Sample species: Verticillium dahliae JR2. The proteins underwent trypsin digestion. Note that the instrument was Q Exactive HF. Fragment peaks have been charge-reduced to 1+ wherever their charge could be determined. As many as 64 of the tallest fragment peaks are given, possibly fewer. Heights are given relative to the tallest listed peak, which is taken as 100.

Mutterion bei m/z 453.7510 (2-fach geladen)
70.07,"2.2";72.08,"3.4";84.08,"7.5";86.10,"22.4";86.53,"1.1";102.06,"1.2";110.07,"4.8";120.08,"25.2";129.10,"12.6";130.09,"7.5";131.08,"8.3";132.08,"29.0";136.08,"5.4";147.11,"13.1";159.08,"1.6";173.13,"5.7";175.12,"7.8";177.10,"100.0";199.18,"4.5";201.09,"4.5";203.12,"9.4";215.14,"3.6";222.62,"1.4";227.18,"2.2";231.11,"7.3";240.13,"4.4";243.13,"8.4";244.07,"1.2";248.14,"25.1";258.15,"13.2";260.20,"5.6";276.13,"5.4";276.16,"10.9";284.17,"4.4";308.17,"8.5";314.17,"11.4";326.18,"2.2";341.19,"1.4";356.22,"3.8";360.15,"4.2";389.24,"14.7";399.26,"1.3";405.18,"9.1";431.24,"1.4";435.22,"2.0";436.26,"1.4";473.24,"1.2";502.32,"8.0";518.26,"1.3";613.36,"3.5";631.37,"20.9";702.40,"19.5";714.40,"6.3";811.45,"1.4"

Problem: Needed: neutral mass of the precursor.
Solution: 905.487 Da; that is (m/z − 1.00728) times 2.

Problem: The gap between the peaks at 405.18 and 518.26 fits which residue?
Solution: Gap: 113.08 | Match: leucine or isoleucine (L/I) | Residue mass: 113.08

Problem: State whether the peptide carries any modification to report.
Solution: Yes. To report: carbamidomethylation on the N-terminus.

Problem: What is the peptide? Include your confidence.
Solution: (cam)-FAELLEK (85%)

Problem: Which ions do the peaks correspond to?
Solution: 84.08 is immonium K-NH3, 86.10 is immonium L/I, 102.06 is immonium E, 120.08 is immonium F, 129.10 is y1-H2O, 130.09 is y1-NH3, 147.11 is y1, 177.10 is a1, 199.18 is int. LL-CO, 201.09 is int. AE, 215.14 is int. EL-CO, 227.18 is int. LL, 243.13 is int. EL, 248.14 is a2, 258.15 is y2-H2O, 314.17 is int. AEL, 356.22 is int. ELL, 389.24 is y3, 405.18 is b3, 502.32 is y4, 518.26 is b4, 613.36 is y5-H2O, 631.37 is y5, 702.40 is y6

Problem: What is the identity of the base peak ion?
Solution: m/z 177.10 represents a1, namely the first residue (F), charge 1+, minus CO.

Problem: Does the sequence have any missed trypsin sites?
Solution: Missed cleavages: none.

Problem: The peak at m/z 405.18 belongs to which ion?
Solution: What appears at m/z 405.18 is b3, namely the first 3 residues (FAE), charge 1+.

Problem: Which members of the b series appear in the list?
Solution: b3 and b4.